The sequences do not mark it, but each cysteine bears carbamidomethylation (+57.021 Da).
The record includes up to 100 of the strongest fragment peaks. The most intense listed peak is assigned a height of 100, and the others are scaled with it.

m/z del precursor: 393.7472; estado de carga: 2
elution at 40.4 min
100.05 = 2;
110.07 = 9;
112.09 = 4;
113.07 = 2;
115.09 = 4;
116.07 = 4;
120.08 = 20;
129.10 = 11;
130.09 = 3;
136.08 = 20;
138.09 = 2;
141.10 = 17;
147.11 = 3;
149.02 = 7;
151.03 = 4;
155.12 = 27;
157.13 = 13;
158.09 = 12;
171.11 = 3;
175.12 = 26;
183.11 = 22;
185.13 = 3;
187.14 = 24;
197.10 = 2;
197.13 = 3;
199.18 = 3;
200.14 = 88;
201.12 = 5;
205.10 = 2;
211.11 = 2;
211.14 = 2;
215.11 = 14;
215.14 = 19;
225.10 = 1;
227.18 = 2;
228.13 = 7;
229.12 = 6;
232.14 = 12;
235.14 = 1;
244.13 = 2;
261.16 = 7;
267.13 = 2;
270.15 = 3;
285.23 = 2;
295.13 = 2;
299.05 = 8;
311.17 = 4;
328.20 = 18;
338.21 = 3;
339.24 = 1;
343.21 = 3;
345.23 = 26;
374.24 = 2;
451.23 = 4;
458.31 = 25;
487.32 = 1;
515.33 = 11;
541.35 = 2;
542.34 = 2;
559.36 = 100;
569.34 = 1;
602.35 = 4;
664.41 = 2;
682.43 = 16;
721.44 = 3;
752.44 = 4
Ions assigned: 112.09: R-17 immonium, 158.09: y1-17, 171.11: internal LG, 175.12: y1, 187.14: internal IT-28, 197.13: internal IT-18, 199.18: internal IL-28, 200.14: a2, 211.11: b2-17, 215.11: y2-17, 215.14: internal IT, 227.18: internal IL, 228.13: b2, 232.14: y2, 311.17: b3-18, 328.20: y3-17, 345.23: y3, 458.31: y4, 541.35: y5-18, 542.34: y5-17, 559.36: y5
Candidate: NITILGR
Match confidence: very strong, 99%
Also possible: none found
Chemical formula: C34H63N11O10 | Theoretical neutral mass: 785.4759 Da | Mass error: +5.0 ppm

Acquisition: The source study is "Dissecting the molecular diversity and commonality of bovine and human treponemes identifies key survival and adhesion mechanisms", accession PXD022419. Digestion enzyme: trypsin. Instrument = Q Exactive.